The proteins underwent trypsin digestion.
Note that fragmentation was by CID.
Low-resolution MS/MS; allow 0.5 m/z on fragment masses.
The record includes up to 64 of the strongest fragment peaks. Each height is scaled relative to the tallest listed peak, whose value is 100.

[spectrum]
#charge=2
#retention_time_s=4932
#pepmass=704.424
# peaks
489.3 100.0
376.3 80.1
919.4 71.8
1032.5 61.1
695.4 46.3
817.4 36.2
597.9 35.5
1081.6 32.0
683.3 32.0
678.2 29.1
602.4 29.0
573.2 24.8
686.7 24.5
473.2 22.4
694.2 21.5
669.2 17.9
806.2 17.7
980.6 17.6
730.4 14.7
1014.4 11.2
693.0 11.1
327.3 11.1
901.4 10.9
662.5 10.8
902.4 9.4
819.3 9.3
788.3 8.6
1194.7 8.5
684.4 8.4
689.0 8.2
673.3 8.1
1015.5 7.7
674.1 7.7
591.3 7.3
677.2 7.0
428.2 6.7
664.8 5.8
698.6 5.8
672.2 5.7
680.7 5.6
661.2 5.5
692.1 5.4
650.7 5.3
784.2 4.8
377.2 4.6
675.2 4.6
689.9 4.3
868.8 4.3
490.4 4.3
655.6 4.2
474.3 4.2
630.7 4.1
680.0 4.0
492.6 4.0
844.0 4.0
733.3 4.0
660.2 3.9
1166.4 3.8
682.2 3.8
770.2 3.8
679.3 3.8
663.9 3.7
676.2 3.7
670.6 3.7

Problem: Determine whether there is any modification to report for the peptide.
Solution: Yes, list a TMT 6/10/11-plex tag on K10.

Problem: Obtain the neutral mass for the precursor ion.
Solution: Evaluating 2 × (m/z − 1.00728) gives 1406.833 Da.

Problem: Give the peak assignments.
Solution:
* 376.3 = y1+
* 489.3 = y2+
* 602.4 = y3+
* 730.4 = y4+
* 817.4 = y5+
* 980.6 = y6+
* 1081.6 = y7+
* 1194.7 = y8+
* 597.9 = y8++
* 327.3 = b3+
* 428.2 = b4+
* 591.3 = b5+
* 678.2 = b6+
* 806.2 = b7+
* 919.4 = b8+
* 1032.5 = b9+
* 573.2 = b5-H2O+
* 660.2 = b6-H2O+
* 661.2 = b6-NH3+
* 788.3 = b7-H2O+
* 901.4 = b8-H2O+
* 1014.4 = b9-H2O+
* 695.4 = prec-H2O++
* 377.2 = y1+ iso1
* 490.4 = y2+ iso1
* 679.3 = b6+ iso1

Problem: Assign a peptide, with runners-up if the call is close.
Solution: NVITYSQIIK[+229.1629], probability 99%

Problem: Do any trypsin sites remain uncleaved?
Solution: No site was missed.

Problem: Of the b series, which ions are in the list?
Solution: b3, b4, b5, b6, b7, b8 and b9.